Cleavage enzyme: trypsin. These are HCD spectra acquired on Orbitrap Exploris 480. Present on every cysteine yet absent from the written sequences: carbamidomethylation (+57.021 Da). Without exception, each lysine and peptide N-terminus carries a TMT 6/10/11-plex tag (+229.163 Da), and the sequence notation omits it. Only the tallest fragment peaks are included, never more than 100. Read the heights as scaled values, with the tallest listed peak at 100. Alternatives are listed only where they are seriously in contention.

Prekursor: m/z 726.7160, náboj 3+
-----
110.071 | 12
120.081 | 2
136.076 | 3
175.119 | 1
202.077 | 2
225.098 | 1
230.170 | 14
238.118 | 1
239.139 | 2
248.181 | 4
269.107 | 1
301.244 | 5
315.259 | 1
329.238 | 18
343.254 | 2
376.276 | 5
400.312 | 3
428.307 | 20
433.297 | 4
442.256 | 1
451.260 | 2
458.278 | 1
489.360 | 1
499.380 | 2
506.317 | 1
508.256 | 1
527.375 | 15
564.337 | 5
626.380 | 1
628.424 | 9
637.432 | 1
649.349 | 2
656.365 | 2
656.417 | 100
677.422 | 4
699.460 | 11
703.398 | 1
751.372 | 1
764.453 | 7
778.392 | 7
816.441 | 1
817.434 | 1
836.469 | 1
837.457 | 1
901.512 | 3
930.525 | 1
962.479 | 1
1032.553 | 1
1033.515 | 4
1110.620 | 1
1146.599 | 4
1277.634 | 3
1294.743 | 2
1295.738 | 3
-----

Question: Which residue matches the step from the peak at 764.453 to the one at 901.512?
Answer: The difference is 137.059, which corresponds to histidine (H), residue mass 137.059.

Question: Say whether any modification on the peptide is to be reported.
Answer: No, nothing to report.

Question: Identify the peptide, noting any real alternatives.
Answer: FSGQEPSALMHSLMGK [good, 90%]

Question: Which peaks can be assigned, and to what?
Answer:
| m/z | ion |
|---|---|
| 230.170 | intact tag |
| 110.071 | immonium H |
| 764.453 | y5 |
| 778.392 | b5 |
| 564.337 | y3 |
| 376.276 | y1 |
| 1033.515 | b8 |
| 433.297 | y2 |
| 677.422 | y4 |
| 1146.599 | b9 |
| 901.512 | y6 |
| 1277.634 | b10 |
| 649.349 | b4 |
| 451.260 | y6^2 |
| 120.081 | immonium F |
| 962.479 | b7 |
| 1032.553 | y7 |
| 442.256 | y6-H2O^2 |
| 751.372 | b12^2 |

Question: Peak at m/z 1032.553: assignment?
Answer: The peak at m/z 1032.553 comes from y7, that is, the last 7 residues (MHSLMGK), charge 1+.

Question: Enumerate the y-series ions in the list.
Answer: y1, y2, y3, y4, y5, y6 and y7.